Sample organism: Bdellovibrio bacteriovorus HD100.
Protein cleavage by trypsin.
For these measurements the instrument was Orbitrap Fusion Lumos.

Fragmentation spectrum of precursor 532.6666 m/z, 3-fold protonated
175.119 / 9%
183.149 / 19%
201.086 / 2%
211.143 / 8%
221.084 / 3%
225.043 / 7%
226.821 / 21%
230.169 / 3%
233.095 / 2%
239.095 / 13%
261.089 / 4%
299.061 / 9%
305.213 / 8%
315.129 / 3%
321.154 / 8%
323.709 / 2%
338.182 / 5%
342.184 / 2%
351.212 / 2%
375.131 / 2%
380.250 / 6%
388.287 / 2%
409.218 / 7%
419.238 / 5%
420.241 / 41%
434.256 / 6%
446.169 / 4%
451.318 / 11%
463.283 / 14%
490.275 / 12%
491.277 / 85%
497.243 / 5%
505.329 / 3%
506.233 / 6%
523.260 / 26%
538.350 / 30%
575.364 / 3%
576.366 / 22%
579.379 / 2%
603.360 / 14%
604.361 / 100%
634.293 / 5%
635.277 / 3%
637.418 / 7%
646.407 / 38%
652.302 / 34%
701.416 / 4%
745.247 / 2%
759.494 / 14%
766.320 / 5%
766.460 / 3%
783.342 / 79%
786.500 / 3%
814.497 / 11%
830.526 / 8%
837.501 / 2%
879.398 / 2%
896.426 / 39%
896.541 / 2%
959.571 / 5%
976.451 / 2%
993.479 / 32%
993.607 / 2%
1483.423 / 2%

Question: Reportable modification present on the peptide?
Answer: Yes, the peptide bears a TMTpro tag on the N-terminus and a TMTpro tag on K9.

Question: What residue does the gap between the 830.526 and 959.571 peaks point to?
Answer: Here the gap is 129.045, a match for glutamate (E) with its residue mass of 129.043.

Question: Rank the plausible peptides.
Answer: (tmtpro)-EVILAEVSK(tmtpro) - 99%

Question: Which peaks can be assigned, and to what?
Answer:
* 305.213 = intact tag
* 434.256 = b1
* 451.318 = y1
* 505.329 = a2
* 538.350 = y2
* 637.418 = y3
* 646.407 = b3
* 759.494 = b4
* 766.460 = y4
* 830.526 = b5
* 837.501 = y5
* 959.571 = b6
Probable co-eluting peptide: (tmtpro)-DALPLMENAYR/3 at m/z 532.95, with y1 175.119, y2 338.182, y3 409.218, b2 491.277, y4 523.260, b3 604.361, y5 652.302, b4 701.416, y6 783.342, b5 814.497, y7 896.426, y8 993.479